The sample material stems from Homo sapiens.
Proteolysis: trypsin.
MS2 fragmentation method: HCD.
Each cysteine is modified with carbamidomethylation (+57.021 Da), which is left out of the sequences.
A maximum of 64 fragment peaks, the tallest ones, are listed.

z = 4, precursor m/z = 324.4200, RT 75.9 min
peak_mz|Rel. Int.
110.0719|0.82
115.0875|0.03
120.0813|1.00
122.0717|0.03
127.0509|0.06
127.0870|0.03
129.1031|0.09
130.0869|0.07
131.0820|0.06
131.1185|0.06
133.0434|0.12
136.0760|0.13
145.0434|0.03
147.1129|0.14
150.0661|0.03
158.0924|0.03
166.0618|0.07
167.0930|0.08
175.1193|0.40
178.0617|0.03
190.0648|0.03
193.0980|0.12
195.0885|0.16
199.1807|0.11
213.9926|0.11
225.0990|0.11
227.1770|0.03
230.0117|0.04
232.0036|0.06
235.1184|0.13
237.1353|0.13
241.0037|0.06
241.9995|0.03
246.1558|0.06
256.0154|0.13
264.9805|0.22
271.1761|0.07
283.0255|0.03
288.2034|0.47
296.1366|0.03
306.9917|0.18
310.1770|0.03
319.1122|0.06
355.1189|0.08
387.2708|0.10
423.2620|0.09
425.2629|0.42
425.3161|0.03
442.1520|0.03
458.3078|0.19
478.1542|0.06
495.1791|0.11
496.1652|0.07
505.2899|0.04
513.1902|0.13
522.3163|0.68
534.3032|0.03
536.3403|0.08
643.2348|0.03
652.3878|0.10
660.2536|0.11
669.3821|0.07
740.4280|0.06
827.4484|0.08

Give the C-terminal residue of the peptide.
Arginine (R)

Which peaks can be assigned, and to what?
{"y1": 175.12, "y2": 288.20, "y3": 425.26, "y4": 522.32, "y5": 669.38, "y6": 740.43, "y7": 827.45, "y1-NH3": 158.09, "y2-NH3": 271.18, "y4-NH3": 505.29, "int GH-CO": 167.09, "int GH": 195.09, "int HS": 225.10, "int PH": 235.12, "int HSA": 296.14, "int CGH": 355.12, "int CGHS": 442.15, "immonium H": 110.07, "immonium F": 120.08, "immonium C(cam)": 133.04}

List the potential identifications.
LCGHSAFPHLR
Confidence in the match: high, 90%
Next best: none in contention

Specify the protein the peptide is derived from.
Peroxisomal N(1)-acetyl-spermine/spermidine oxidase (PAOX, Q6QHF9), residues 32 to 42.